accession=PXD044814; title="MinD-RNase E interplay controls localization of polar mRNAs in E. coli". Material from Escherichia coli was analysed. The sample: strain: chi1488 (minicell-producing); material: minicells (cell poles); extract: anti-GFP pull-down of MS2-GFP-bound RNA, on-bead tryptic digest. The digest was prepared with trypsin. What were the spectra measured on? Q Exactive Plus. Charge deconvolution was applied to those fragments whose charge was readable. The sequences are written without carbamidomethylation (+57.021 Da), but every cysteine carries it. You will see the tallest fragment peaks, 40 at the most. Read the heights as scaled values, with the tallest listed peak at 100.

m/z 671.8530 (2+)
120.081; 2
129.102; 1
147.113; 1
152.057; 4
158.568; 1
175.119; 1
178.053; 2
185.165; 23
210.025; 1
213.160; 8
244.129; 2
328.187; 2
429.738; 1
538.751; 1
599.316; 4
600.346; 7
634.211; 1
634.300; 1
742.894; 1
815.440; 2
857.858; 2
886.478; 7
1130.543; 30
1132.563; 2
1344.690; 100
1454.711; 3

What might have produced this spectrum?
IVDEATNPWGIK
Confidence: 99%

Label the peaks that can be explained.
y1-H2O = 129.102; y1 = 147.113; a2 = 185.165; b2 = 213.160; b3 = 328.187; y5 = 600.346; y7 = 815.440; y8 = 886.478; y10 = 1130.543

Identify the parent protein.
Protein QmcA (qmcA, P0AA55), residues 142 to 153.

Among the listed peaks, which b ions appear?
b2 and b3.

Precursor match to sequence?
The m/z calculates to 671.8537, so the error is -1.1 ppm.